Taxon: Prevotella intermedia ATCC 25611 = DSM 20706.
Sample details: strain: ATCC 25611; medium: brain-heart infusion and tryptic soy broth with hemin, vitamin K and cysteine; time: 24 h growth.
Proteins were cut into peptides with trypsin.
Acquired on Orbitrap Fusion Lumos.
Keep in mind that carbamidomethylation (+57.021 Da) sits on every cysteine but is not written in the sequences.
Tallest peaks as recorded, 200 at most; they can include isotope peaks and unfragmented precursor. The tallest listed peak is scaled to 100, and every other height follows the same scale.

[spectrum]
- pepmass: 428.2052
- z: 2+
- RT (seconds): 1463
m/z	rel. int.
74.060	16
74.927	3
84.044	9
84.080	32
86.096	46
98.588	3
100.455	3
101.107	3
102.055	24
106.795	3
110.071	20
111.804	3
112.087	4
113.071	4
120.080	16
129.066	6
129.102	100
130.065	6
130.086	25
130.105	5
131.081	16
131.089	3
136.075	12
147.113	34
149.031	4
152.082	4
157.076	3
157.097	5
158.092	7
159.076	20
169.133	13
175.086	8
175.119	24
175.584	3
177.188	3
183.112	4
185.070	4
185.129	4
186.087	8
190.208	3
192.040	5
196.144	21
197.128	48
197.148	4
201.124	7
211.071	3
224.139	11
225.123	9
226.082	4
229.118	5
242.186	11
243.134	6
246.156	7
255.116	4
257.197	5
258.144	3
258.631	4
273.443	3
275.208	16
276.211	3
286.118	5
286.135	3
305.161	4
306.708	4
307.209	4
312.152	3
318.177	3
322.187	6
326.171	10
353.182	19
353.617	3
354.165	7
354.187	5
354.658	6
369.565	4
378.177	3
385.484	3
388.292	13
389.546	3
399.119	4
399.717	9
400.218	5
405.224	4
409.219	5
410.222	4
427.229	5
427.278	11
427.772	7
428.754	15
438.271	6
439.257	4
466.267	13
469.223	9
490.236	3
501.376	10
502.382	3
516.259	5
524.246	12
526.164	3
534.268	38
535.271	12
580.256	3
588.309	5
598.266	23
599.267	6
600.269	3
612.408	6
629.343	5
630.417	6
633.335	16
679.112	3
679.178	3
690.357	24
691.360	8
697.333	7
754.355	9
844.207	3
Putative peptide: TGVEM(+15.99)FR, good, 95%
Modified residues: oxidation on M5 | Mass error: +0.2 ppm | Neutral mass: 854.396 Da | Peptide ends: one end was not made by the enzyme
Fragment annotation: y4-CH4SO = 534.268; imm(E) = 102.055; y1 = 175.119; y6-CH4SO = 690.357; y4 = 598.266; b2 = 159.076; a2 = 131.081; imm(F) = 120.080; y5-CH4SO = 633.335; a1 = 74.060; y4-CH4SO isotope = 535.271; imm(E-H2O) = 84.044; y6 = 754.355; y3 = 469.223; y6-CH4SO isotope = 691.360; y5 = 697.333; y1-NH3 = 158.092; y2 = 322.187; y4 isotope = 599.267; imm(R-NH3) = 112.087; y2-NH3 = 305.161; y3-CH4SO = 405.224; b3 = 258.144; y4-H2O = 580.256; y4 2nd isotope = 600.269